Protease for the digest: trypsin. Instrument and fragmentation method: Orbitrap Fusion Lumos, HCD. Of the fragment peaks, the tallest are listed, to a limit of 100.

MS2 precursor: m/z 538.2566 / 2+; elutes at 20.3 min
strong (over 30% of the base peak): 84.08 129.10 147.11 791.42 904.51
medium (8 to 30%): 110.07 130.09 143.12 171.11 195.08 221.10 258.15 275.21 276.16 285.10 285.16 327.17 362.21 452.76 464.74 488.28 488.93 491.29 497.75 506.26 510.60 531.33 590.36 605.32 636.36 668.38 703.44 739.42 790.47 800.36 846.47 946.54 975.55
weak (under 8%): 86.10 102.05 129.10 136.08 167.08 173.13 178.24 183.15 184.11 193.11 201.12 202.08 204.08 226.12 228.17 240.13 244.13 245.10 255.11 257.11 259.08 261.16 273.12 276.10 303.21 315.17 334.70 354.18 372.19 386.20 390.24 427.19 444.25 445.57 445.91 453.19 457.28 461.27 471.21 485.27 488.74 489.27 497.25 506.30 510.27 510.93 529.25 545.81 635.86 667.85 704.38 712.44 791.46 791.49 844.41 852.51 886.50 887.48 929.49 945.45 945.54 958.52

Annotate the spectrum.
84.08 [imm K-NH3], 86.10 [imm L/I], 102.05 [imm E], 110.07 [imm H], 129.10 [y1-H2O+], 130.09 [y1-NH3+], 147.11 [y1+], 221.10 [b2-CH4SO+], 257.11 [a2+], 258.15 [y2-H2O+], 276.16 [y2+], 285.10 [b2+], 453.19 [b4-H2O+], 464.74 [y8++], 471.21 [b4+], 506.26 [precursor-CH4SO++], 529.25 [precursor-H2O++], 605.32 [y5+], 704.38 [y6+], 791.42 [y7+], 800.36 [b7+]

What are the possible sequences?
M(ox)HSVSIEEK (0.99)

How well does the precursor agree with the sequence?
The deviation from the calculated m/z of 538.2581 is -2.7 ppm.

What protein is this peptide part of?
Peptidase S41 (D2S45_08165, A0A3R8I775), residues 204 to 212; number of other genes with the same peptide: 7.

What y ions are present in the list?
y1, y2, y5, y6, y7 and y8.